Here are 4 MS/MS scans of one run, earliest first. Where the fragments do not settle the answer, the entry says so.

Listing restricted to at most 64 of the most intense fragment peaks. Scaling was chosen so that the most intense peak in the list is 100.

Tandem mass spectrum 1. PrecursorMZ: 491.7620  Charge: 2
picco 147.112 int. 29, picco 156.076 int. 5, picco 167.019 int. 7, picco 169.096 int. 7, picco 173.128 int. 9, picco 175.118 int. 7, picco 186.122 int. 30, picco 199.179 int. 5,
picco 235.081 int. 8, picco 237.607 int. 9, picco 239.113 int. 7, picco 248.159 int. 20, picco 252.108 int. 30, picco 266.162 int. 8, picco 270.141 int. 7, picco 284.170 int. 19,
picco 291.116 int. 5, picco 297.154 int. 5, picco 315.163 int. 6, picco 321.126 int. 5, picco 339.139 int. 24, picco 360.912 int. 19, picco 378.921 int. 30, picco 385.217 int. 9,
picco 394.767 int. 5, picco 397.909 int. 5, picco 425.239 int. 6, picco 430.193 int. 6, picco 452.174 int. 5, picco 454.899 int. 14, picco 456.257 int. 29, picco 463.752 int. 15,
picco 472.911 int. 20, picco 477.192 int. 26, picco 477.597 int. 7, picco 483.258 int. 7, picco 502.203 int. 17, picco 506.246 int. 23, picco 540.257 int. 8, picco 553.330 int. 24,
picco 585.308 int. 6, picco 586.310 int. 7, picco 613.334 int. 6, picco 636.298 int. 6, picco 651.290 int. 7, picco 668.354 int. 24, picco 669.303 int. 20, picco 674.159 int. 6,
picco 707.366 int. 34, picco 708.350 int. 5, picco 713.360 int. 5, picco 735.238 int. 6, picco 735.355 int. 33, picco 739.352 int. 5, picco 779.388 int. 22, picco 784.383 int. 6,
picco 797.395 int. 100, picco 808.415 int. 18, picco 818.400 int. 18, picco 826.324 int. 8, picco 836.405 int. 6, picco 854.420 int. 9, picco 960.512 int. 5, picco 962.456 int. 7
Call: GKEDALVTK and a sodium ion in place of a proton (+21.982 Da), position not fixed by the fragments (90%)
Annotation:
picco 147.112 int. 29 <y(1)>, picco 156.076 int. 5 <none>, picco 167.019 int. 7 <none>, picco 169.096 int. 7 <b(2)-NH3>, picco 173.128 int. 9 <none>, picco 175.118 int. 7 <none>, picco 186.122 int. 30 <b(2)>, picco 199.179 int. 5 <none>,
picco 235.081 int. 8 <none>, picco 237.607 int. 9 <none>, picco 239.113 int. 7 <none>, picco 248.159 int. 20 <y(2)>, picco 252.108 int. 30 <none>, picco 266.162 int. 8 <none>, picco 270.141 int. 7 <none>, picco 284.170 int. 19 <none>,
picco 291.116 int. 5 <none>, picco 297.154 int. 5 <b(3)-H2O>, picco 315.163 int. 6 <b(3)>, picco 321.126 int. 5 <none>, picco 339.139 int. 24 <none>, picco 360.912 int. 19 <none>, picco 378.921 int. 30 <none>, picco 385.217 int. 9 <none>,
picco 394.767 int. 5 <none>, picco 397.909 int. 5 <none>, picco 425.239 int. 6 <none>, picco 430.193 int. 6 <none>, picco 452.174 int. 5 <b(4)>, picco 454.899 int. 14 <none>, picco 456.257 int. 29 <none>, picco 463.752 int. 15 <none>,
picco 472.911 int. 20 <none>, picco 477.192 int. 26 <none>, picco 477.597 int. 7 <none>, picco 483.258 int. 7 <none>, picco 502.203 int. 17 <none>, picco 506.246 int. 23 <none>, picco 540.257 int. 8 <none>, picco 553.330 int. 24 <none>,
picco 585.308 int. 6 <none>, picco 586.310 int. 7 <none>, picco 613.334 int. 6 <none>, picco 636.298 int. 6 <b(6)>, picco 651.290 int. 7 <none>, picco 668.354 int. 24 <y(6)>, picco 669.303 int. 20 <none>, picco 674.159 int. 6 <none>,
picco 707.366 int. 34 <a(7)>, picco 708.350 int. 5 <none>, picco 713.360 int. 5 <none>, picco 735.238 int. 6 <none>, picco 735.355 int. 33 <b(7)>, picco 739.352 int. 5 <none>, picco 779.388 int. 22 <y(7)-H2O>, picco 784.383 int. 6 <none>,
picco 797.395 int. 100 <y(7)>, picco 808.415 int. 18 <a(8)>, picco 818.400 int. 18 <b(8)-H2O>, picco 826.324 int. 8 <none>, picco 836.405 int. 6 <b(8)>, picco 854.420 int. 9 <none>, picco 960.512 int. 5 <none>, picco 962.456 int. 7 <none>

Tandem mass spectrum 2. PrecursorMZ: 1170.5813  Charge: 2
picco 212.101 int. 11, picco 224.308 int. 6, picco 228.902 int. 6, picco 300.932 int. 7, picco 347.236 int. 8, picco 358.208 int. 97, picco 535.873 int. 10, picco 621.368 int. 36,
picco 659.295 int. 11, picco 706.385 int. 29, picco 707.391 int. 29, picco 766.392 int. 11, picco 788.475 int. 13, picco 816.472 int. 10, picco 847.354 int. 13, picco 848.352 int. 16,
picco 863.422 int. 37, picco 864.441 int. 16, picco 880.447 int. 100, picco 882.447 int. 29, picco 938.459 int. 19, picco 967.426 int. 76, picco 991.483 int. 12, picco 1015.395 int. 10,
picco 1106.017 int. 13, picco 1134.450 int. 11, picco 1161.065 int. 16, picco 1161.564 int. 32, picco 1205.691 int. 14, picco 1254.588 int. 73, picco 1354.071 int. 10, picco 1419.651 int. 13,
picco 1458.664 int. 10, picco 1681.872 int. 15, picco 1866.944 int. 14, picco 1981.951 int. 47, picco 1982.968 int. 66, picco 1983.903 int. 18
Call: KPARPNSEVLLSGSEDADDPNK with an M+1 precursor (80%); something unlisted (20%)
Annotation:
picco 212.101 int. 11 <int(PN)>, picco 224.308 int. 6 <none>, picco 228.902 int. 6 <none>, picco 300.932 int. 7 <none>, picco 347.236 int. 8 <none>, picco 358.208 int. 97 <y(3)>, picco 535.873 int. 10 <none>, picco 621.368 int. 36 <none>,
picco 659.295 int. 11 <y(6)>, picco 706.385 int. 29 <none>, picco 707.391 int. 29 <none>, picco 766.392 int. 11 <none>, picco 788.475 int. 13 <none>, picco 816.472 int. 10 <none>, picco 847.354 int. 13 <none>, picco 848.352 int. 16 <none>,
picco 863.422 int. 37 <b(8)-NH3>, picco 864.441 int. 16 <none>, picco 880.447 int. 100 <b(8)>, picco 882.447 int. 29 <none>, picco 938.459 int. 19 <none>, picco 967.426 int. 76 <none>, picco 991.483 int. 12 <b(19)++>, picco 1015.395 int. 10 <none>,
picco 1106.017 int. 13 <y(21)++>, picco 1134.450 int. 11 <y(11)>, picco 1161.065 int. 16 <prec-H2O++>, picco 1161.564 int. 32 <prec-NH3++>, picco 1205.691 int. 14 <b(11)>, picco 1254.588 int. 73 <none>, picco 1354.071 int. 10 <none>, picco 1419.651 int. 13 <none>,
picco 1458.664 int. 10 <none>, picco 1681.872 int. 15 <none>, picco 1866.944 int. 14 <b(18)>, picco 1981.951 int. 47 <b(19)>, picco 1982.968 int. 66 <b(19) iso1>, picco 1983.903 int. 18 <none>

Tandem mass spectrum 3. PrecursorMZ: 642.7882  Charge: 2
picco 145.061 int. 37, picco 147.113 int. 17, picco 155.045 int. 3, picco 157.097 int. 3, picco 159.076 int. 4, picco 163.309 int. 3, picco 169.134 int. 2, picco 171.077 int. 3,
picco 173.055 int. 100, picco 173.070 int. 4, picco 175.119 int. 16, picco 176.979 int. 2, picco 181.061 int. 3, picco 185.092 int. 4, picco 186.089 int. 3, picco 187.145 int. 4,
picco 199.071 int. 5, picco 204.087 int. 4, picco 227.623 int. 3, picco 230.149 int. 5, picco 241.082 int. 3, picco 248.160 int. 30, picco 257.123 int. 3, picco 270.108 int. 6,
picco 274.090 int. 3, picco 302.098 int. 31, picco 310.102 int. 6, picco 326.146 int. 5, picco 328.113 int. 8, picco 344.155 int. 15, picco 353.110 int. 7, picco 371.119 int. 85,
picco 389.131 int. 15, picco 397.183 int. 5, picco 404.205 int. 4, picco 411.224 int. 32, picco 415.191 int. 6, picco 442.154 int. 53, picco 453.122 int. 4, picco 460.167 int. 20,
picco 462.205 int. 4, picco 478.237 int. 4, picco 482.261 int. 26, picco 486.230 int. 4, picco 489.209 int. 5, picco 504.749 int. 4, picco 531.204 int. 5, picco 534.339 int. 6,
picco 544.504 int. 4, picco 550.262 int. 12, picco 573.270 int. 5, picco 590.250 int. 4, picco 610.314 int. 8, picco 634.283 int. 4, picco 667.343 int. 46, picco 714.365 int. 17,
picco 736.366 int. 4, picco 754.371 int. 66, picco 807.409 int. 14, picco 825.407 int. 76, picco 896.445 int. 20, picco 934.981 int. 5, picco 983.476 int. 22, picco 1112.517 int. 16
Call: [+43.0058]-EESAASGGAAYTK (90%)
Annotation:
picco 145.061 int. 37 <a(1)>, picco 147.113 int. 17 <y(1)>, picco 155.045 int. 3 <none>, picco 157.097 int. 3 <none>, picco 159.076 int. 4 <int(SA)>, picco 163.309 int. 3 <none>, picco 169.134 int. 2 <none>, picco 171.077 int. 3 <none>,
picco 173.055 int. 100 <b(1)>, picco 173.070 int. 4 <none>, picco 175.119 int. 16 <none>, picco 176.979 int. 2 <none>, picco 181.061 int. 3 <none>, picco 185.092 int. 4 <none>, picco 186.089 int. 3 <int(GGA)>, picco 187.145 int. 4 <none>,
picco 199.071 int. 5 <none>, picco 204.087 int. 4 <none>, picco 227.623 int. 3 <none>, picco 230.149 int. 5 <y(2)-H2O>, picco 241.082 int. 3 <none>, picco 248.160 int. 30 <y(2)>, picco 257.123 int. 3 <int(GGAA)>, picco 270.108 int. 6 <none>,
picco 274.090 int. 3 <none>, picco 302.098 int. 31 <b(2)>, picco 310.102 int. 6 <none>, picco 326.146 int. 5 <none>, picco 328.113 int. 8 <none>, picco 344.155 int. 15 <none>, picco 353.110 int. 7 <none>, picco 371.119 int. 85 <b(3)-H2O>,
picco 389.131 int. 15 <b(3)>, picco 397.183 int. 5 <none>, picco 404.205 int. 4 <y(9)-H2O++>, picco 411.224 int. 32 <y(3)>, picco 415.191 int. 6 <none>, picco 442.154 int. 53 <b(4)-H2O>, picco 453.122 int. 4 <none>, picco 460.167 int. 20 <b(4)>,
picco 462.205 int. 4 <none>, picco 478.237 int. 4 <none>, picco 482.261 int. 26 <y(4)>, picco 486.230 int. 4 <none>, picco 489.209 int. 5 <none>, picco 504.749 int. 4 <none>, picco 531.204 int. 5 <b(5)>, picco 534.339 int. 6 <none>,
picco 544.504 int. 4 <none>, picco 550.262 int. 12 <none>, picco 573.270 int. 5 <none>, picco 590.250 int. 4 <none>, picco 610.314 int. 8 <y(6)>, picco 634.283 int. 4 <none>, picco 667.343 int. 46 <y(7)>, picco 714.365 int. 17 <none>,
picco 736.366 int. 4 <y(8)-H2O>, picco 754.371 int. 66 <y(8)>, picco 807.409 int. 14 <none>, picco 825.407 int. 76 <y(9)>, picco 896.445 int. 20 <y(10)>, picco 934.981 int. 5 <none>, picco 983.476 int. 22 <y(11)>, picco 1112.517 int. 16 <y(12)>

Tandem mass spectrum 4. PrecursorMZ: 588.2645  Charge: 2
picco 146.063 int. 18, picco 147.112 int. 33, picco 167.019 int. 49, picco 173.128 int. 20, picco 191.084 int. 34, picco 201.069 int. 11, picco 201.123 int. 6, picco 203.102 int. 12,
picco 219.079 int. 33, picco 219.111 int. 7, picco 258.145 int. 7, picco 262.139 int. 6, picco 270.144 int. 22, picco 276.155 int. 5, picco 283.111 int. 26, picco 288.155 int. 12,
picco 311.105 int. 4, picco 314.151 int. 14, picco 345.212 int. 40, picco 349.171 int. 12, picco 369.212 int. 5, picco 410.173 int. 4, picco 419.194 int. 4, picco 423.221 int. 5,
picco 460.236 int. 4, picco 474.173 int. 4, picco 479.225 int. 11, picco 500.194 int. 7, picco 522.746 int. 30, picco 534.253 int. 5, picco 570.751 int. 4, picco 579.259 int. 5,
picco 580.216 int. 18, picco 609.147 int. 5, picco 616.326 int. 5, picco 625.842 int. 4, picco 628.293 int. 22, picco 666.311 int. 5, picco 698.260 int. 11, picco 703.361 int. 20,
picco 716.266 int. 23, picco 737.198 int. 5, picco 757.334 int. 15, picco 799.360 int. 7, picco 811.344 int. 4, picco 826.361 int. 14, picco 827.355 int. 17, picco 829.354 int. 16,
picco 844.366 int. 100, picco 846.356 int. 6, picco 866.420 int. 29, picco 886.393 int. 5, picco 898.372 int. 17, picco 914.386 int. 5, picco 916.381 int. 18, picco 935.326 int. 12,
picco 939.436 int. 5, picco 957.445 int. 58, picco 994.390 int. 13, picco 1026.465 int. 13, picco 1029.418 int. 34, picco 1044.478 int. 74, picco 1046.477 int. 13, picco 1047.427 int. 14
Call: MSISEGTVSDK and a sodium ion in place of a proton (+21.982 Da), position not fixed by the fragments (90%)
Annotation:
picco 146.063 int. 18 <none>, picco 147.112 int. 33 <y(1)>, picco 167.019 int. 49 <none>, picco 173.128 int. 20 <int(SI-CO)>, picco 191.084 int. 34 <a(2)>, picco 201.069 int. 11 <b(2)-H2O>, picco 201.123 int. 6 <int(SI)>, picco 203.102 int. 12 <none>,
picco 219.079 int. 33 <b(2)>, picco 219.111 int. 7 <none>, picco 258.145 int. 7 <int(GTV)>, picco 262.139 int. 6 <y(2)>, picco 270.144 int. 22 <int(SIS-H2O)>, picco 276.155 int. 5 <none>, picco 283.111 int. 26 <none>, picco 288.155 int. 12 <int(SIS)>,
picco 311.105 int. 4 <none>, picco 314.151 int. 14 <b(3)-H2O>, picco 345.212 int. 40 <none>, picco 349.171 int. 12 <y(3)>, picco 369.212 int. 5 <none>, picco 410.173 int. 4 <none>, picco 419.194 int. 4 <b(4)>, picco 423.221 int. 5 <none>,
picco 460.236 int. 4 <none>, picco 474.173 int. 4 <none>, picco 479.225 int. 11 <y(9)++>, picco 500.194 int. 7 <none>, picco 522.746 int. 30 <y(10)++>, picco 534.253 int. 5 <none>, picco 570.751 int. 4 <none>, picco 579.259 int. 5 <prec-H2O++>,
picco 580.216 int. 18 <none>, picco 609.147 int. 5 <none>, picco 616.326 int. 5 <none>, picco 625.842 int. 4 <none>, picco 628.293 int. 22 <none>, picco 666.311 int. 5 <none>, picco 698.260 int. 11 <none>, picco 703.361 int. 20 <none>,
picco 716.266 int. 23 <none>, picco 737.198 int. 5 <none>, picco 757.334 int. 15 <y(7)>, picco 799.360 int. 7 <a(8)>, picco 811.344 int. 4 <none>, picco 826.361 int. 14 <y(8)-H2O>, picco 827.355 int. 17 <b(8)>, picco 829.354 int. 16 <none>,
picco 844.366 int. 100 <y(8)>, picco 846.356 int. 6 <none>, picco 866.420 int. 29 <none>, picco 886.393 int. 5 <a(9)>, picco 898.372 int. 17 <none>, picco 914.386 int. 5 <b(9)>, picco 916.381 int. 18 <none>, picco 935.326 int. 12 <none>,
picco 939.436 int. 5 <y(9)-H2O>, picco 957.445 int. 58 <y(9)>, picco 994.390 int. 13 <none>, picco 1026.465 int. 13 <y(10)-H2O>, picco 1029.418 int. 34 <b(10)>, picco 1044.478 int. 74 <y(10)>, picco 1046.477 int. 13 <none>, picco 1047.427 int. 14 <none>

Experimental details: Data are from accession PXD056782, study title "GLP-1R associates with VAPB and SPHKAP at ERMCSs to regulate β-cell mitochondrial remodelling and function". The sample was taken from Rattus norvegicus. The study asks how the activated GLP-1 receptor in pancreatic beta cells links to mitochondrial remodelling. Anti-FLAG co-immunoprecipitates from rat INS-1 832/3 cells stably expressing SNAP/FLAG-tagged human GLP-1R were analysed by label-free LC-MS/MS to define receptor interactors under vehicle versus brief agonist stimulation. The proteins had been digested by trypsin. The mass spectrometer used was Q Exactive, with HCD as the fragmentation method.